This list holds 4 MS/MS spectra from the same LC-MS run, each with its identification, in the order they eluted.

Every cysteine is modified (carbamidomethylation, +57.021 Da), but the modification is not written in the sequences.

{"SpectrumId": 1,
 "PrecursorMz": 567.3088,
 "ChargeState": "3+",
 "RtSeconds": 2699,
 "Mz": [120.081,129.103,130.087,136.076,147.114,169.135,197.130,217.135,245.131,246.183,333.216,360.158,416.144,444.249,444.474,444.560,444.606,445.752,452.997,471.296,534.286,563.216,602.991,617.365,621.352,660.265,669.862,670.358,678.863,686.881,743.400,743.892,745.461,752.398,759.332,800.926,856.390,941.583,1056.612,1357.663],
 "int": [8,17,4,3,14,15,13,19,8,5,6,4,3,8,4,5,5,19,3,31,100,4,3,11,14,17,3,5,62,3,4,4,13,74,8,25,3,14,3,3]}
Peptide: VPFN(deam)GQDPVKGQVSVK, very strong, 98%
Mods: deamidation on N4
Organism: Homo sapiens
Precursor neutral mass: 1698.905 Da
Fragment ions:
immonium F 120.081
y1-18 129.103
y1-17 130.087
y1 147.114
a2 169.135
b2 197.130
int. PF-28 217.135
int. PF 245.131
y2 246.183
y3 333.216
int. PFN(deam) 360.158
int. N(deam)GQD 416.144
y9(2+) 471.296
y15(3+) 534.286
y6 617.365
y12(2+) 621.352
int. PFN(deam)GQD 660.265
y13-18(2+) 669.862
y13-18(2+) M+1 670.358
y13(2+) 678.863
y14-18(2+) 743.400
y14-17(2+) 743.892
y7 745.461
y14(2+) 752.398
b7 759.332
y15(2+) 800.926
b8 856.390
y9 941.583
y10 1056.612

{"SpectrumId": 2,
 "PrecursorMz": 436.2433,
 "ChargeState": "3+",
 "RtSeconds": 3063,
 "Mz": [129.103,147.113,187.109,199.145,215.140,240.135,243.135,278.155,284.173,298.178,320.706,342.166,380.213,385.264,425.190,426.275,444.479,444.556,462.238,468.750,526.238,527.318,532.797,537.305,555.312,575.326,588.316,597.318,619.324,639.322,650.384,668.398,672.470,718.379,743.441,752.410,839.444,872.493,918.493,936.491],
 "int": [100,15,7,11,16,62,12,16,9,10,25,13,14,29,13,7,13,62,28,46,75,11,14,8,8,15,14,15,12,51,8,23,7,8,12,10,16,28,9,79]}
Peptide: IEKPSLLTM(ox)MK, strong, 90% / IEKPSLLTMM(ox)K, very weak, 10%
Mods: oxidation on M9
Precursor neutral mass: 1305.708 Da
Fragment ions (best match):
y1-18 129.103
y1 147.113
a2 215.140
b2 243.135
y2 278.155
int. PSL 298.178
y3 425.190
int. KPSL 426.275
y4-64 462.238
y8(2+) 468.750
y4 526.238
a5 527.318
y9(2+) 532.797
b5-18 537.305
b5 555.312
y5-64 575.326
y10-18(2+) 588.316
y10(2+) 597.318
y5 639.322
b6-18 650.384
b6 668.398
y6 752.410
y7 839.444
y8-64 872.493
y8 936.491

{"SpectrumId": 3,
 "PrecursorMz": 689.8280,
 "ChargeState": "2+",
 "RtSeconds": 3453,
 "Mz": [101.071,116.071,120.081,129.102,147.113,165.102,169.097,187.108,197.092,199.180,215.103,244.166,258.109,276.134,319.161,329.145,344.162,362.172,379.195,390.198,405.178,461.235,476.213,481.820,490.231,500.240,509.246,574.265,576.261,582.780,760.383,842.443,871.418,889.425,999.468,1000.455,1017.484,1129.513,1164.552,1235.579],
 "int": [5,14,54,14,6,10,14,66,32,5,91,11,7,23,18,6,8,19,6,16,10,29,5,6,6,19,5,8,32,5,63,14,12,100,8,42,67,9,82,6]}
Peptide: (ac)-TAFQEALDAAGDK, very strong, 99%
Mods: acetylation on the N-terminus
Organism: Homo sapiens
Precursor neutral mass: 1377.641 Da
Fragment ions:
immonium Q 101.071
a1 116.071
immonium F 120.081
y1-18 129.102
y1 147.113
a2 187.108
b2-18 197.092
b2 215.103
int. QE 258.109
int. FQ 276.134
y3 319.161
int. QEA 329.145
b3-18 344.162
b3 362.172
y4 390.198
int. FQE 405.178
y5 461.235
int. AFQE 476.213
b4 490.231
y10-18(2+) 500.240
y10(2+) 509.246
y11-17(2+) 574.265
y6 576.261
y11(2+) 582.780
y8 760.383
y9-18 871.418
y9 889.425
y10-18 999.468
y10-17 1000.455
y10 1017.484
y11 1164.552
y12 1235.579

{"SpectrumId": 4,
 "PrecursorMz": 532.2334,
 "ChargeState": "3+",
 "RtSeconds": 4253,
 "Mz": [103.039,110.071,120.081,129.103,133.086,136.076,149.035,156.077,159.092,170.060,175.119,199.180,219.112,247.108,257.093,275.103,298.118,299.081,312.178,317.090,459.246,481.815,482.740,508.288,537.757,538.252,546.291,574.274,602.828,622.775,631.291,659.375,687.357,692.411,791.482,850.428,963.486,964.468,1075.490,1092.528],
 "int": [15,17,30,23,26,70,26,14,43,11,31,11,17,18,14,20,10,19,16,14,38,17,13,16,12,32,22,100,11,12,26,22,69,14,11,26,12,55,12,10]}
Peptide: (ac)-NCWQNYLDFHR, very strong, 99%
Mods: acetylation on the N-terminus
Organism: Homo sapiens
Precursor neutral mass: 1593.678 Da
Fragment ions:
immonium H 110.071
immonium F 120.081
immonium Y 136.076
immonium W 159.092
y1 175.119
b2-18 299.081
y2 312.178
b2 317.090
y3 459.246
y7(2+) 482.740
y8-18(2+) 537.757
y8-17(2+) 538.252
y4 574.274
y9-17(2+) 631.291
y5 687.357
y6 850.428
y7 964.468
y8-17 1075.490
y8 1092.528

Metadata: The material is from Homo sapiens. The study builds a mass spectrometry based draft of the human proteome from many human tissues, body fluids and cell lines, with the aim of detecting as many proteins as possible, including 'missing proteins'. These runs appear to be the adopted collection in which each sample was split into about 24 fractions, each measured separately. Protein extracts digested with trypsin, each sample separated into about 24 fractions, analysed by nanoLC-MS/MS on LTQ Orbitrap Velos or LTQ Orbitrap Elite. Protease: trypsin. How were the ions fragmented? By HCD.